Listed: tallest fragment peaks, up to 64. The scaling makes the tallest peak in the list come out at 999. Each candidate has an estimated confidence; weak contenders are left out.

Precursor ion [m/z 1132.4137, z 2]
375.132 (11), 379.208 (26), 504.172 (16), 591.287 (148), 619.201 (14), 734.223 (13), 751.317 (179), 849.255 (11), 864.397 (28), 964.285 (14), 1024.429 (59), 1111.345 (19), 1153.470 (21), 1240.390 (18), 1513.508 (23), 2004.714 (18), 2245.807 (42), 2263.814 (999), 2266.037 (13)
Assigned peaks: 379.208 -> y3 +GFR | 591.287 -> y5 +PD | 751.317 -> y6 +C(+57.02) | 864.397 -> y7 +I | 1024.429 -> y8 +C(+57.02) | 1153.470 -> y9 +E | 2004.714 -> y16 | 375.132 -> b3 +C(+57.02)VD | 504.172 -> b4 +E | 619.201 -> b5 +D | 734.223 -> b6 +D | 849.255 -> b7 +D | 964.285 -> b8 +D | 1111.345 -> b9 +F | 1240.390 -> b10 +E | 1513.508 -> b12 +C(+57.02)I | 2263.814 -> prec
Best hit: C(+57.02)VDEDDDDFEC(+57.02)IC(+57.02)PDGFR
Probability correct: 99%
Modified residues: carbamidomethylation on C1, carbamidomethylation on C11 and carbamidomethylation on C13 | Monoisotopic mass: 2262.8140 Da | Error: -0.5 ppm | Explained intensity: 97% | Cleavages seen: 13 of 17

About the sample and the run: Digestion protease: trypsin. The spectra were recorded on timsTOF Pro.